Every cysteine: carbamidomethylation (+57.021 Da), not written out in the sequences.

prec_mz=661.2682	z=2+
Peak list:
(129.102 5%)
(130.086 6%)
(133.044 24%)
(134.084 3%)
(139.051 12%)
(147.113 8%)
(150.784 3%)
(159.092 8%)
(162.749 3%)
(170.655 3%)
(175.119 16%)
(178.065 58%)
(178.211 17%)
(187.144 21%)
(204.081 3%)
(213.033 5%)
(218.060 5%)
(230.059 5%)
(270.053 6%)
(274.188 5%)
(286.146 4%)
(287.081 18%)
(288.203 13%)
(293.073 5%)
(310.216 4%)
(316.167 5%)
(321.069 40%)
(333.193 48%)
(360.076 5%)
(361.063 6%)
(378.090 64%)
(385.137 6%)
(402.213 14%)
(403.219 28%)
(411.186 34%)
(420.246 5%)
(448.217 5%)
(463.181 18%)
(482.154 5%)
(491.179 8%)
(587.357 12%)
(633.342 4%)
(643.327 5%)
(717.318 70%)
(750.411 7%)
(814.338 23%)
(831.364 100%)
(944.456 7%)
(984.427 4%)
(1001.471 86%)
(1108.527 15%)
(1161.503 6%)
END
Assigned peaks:
m/z 831.364: y7
m/z 1001.471: y9
m/z 717.318: y6
m/z 378.090: b3
m/z 333.193: y2
m/z 321.069: b2
m/z 133.044: a1
m/z 814.338: y7-NH3
m/z 463.181: a4
m/z 159.092: imm W
m/z 147.113: y1
m/z 491.179: b4
m/z 944.456: y8
m/z 1161.503: y10
m/z 130.086: y1-NH3
m/z 385.137: internal GPDD
m/z 129.102: y1-H2O
m/z 448.217: y3
m/z 218.060: internal CG
m/z 360.076: b3-H2O
m/z 293.073: a2
m/z 316.167: y2-NH3
Candidate peptides:
* CCGINGPDDWK - almost certain, 99%
Modifications: only the fixed ones
Molecular formula: C54H80N16O19S2
Calculated mass: 1320.5227 Da
Error: -0.7 ppm
Explained intensity: 62%
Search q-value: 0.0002
Source protein: CD63 antigen-like (LOC113506669, A0A7E5WYP2)
Position in protein: 40-50
Protein's organism: Trichoplusia ni
Precursor neutral mass: 1320.522 Da
Stretches of unproven order: G6-D8

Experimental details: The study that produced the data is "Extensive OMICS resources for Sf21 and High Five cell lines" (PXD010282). Species listed for the study: Spodoptera frugiperda and Trichoplusia ni. Sample conditions: strain: High Five; material: cells; extract: tryptic peptides, high pH reversed-phase prefractionated; method: MaxQuant Andromeda peak list, HCD FTMS. Digestion: trypsin. The software merged each recognised isotope cluster into one peak at charge 1.